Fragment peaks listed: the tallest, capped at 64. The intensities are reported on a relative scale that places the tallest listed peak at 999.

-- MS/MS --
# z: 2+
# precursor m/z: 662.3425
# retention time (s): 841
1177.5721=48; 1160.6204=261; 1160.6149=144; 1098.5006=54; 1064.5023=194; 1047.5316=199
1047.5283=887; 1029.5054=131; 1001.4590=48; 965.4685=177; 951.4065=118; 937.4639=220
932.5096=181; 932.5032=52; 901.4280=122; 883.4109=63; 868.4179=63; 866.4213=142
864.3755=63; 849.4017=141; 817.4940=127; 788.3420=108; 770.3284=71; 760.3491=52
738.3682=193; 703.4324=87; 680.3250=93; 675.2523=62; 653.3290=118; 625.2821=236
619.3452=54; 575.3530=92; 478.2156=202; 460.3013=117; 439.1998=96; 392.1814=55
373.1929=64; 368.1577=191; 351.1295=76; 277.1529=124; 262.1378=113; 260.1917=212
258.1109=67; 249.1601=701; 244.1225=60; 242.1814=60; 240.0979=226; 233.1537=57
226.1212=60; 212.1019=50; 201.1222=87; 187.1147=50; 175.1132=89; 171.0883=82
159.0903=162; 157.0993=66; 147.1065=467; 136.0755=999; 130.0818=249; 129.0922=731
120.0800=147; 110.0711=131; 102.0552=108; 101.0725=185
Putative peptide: YLDDNKDSILK (99%)
Elemental formula: C58H94N14O21
Calculated monoisotopic mass: 1322.6718 Da
Precursor error: -1.0 ppm
Observed mass: 1322.670 Da
Peak annotations: 136.0755 (imm Y), 249.1601 (a2), 260.1917 (y2), 277.1529 (b2), 392.1814 (b3), 653.3290 (precursor-H2O^2+), 703.4324 (y6), 864.3755 (b7), 932.5032 (y8), 951.4065 (b8), 1029.5054 (y9-H2O), 1047.5316 (y9), 1064.5023 (b9), 1160.6149 (y10), 1177.5721 (b10)

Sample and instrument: The protease used was trypsin.